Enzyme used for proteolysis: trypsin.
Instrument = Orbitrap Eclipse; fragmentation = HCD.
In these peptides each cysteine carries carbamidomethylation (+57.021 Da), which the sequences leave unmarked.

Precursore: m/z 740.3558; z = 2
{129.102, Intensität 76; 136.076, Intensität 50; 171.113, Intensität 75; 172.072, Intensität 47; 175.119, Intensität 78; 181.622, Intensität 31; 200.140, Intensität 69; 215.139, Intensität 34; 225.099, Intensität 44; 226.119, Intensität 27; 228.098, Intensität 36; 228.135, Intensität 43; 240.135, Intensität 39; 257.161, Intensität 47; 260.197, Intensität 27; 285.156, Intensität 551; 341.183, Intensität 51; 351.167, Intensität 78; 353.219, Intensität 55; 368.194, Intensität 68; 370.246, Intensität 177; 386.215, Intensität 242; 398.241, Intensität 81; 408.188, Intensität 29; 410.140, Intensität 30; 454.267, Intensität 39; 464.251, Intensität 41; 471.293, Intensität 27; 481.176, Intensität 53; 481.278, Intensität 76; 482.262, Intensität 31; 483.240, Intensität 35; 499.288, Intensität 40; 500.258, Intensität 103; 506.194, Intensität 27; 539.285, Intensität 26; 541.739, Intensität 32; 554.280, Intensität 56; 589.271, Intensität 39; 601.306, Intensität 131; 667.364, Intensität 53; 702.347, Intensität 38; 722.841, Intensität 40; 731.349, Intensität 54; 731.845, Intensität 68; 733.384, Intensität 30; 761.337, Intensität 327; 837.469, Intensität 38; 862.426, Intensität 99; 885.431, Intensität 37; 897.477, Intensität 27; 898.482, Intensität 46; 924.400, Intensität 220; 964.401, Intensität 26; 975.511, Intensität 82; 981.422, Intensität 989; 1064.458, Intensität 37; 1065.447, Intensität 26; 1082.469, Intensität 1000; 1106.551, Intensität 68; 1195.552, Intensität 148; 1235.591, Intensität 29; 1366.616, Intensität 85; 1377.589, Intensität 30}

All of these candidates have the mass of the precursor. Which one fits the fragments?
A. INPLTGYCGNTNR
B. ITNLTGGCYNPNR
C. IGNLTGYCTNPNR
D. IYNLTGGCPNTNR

C fits best.

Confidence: high, 99%
Peak annotations:
| m/z | ion |
|---|---|
| 136.076 | immonium Y |
| 171.113 | b2 |
| 172.072 | int GN |
| 175.119 | y1 |
| 200.140 | int NL-CO |
| 215.139 | int LT |
| 228.135 | int NL |
| 257.161 | a3 |
| 285.156 | b3 |
| 370.246 | a4 |
| 386.215 | y3 |
| 398.241 | b4 |
| 471.293 | a5 |
| 481.278 | b5-H2O |
| 482.262 | b5-NH3 |
| 499.288 | b5 |
| 500.258 | y4 |
| 539.285 | b6-NH3 |
| 541.739 | y9++ |
| 589.271 | y10-H2O++ |
| 601.306 | y5 |
| 702.347 | b7-NH3 |
| 731.349 | p-H2O++ |
| 731.845 | p-NH3++ |
| 761.337 | y6 |
| 924.400 | y7 |
| 964.401 | y8-NH3 |
| 981.422 | y8 |
| 1064.458 | y9-H2O |
| 1065.447 | y9-NH3 |
| 1082.469 | y9 |
| 1195.552 | y10 |
| 1366.616 | y12 |